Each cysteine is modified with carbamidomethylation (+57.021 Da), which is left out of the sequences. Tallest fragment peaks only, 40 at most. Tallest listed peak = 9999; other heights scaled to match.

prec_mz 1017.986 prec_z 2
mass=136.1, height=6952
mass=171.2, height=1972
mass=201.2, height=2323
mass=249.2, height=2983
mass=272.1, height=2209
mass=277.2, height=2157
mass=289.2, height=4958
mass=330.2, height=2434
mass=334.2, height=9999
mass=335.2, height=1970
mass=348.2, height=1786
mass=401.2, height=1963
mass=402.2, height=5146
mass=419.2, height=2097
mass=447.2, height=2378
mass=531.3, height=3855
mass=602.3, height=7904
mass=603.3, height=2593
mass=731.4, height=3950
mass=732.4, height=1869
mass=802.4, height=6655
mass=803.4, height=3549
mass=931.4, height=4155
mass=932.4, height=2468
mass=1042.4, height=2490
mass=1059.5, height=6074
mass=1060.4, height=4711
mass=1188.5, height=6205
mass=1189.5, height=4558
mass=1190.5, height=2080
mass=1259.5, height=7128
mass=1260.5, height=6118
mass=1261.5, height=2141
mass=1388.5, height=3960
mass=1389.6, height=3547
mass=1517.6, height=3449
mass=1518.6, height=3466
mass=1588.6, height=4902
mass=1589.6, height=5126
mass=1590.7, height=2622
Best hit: AVYIAEEAEQEAEAEINR
How sure: 99%
Alternatives: none
Mods: none | Monoisotopic mass: 2033.9542 Da | Bond coverage: 15 of 17 | Taxon: Trichodesmium erythraeum | Measured neutral mass: 2033.957 Da | Stretches of unproven order: A1-V2, N17-R18
Annotation: 334.2 = b3, 602.3 = y5, 1259.5 = y11, 136.1 = imm Y, 802.4 = y7, 1188.5 = y10, 1260.5 = y11 M+1, 1059.5 = y9, 402.2 = y3, 1589.6 = y14 M+1, 289.2 = y2, 1588.6 = y14, 1060.4 = y9 M+1, 1189.5 = y10 M+1, 931.4 = y8, 1388.5 = y12, 731.4 = y6, 531.3 = y4, 803.4 = y7 M+1, 1389.6 = y12 M+1, 1518.6 = y13 M+1, 1517.6 = y13, 603.3 = y5 M+1, 1042.4 = y9-17, 932.4 = y8 M+1, 447.2 = b4, 272.1 = y2-17, 419.2 = a4, 171.2 = b2, 732.4 = y6 M+1

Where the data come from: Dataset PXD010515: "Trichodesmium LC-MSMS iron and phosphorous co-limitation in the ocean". Source species: Trichodesmium erythraeum IMS101. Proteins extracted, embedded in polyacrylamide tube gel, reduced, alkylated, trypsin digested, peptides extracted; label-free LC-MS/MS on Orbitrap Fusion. Experimental condition: strain: IMS101. The peptides come from proteins digested with trypsin. Instrument: Orbitrap Fusion. Fragments were measured at unit resolution, so match them within 0.5 m/z.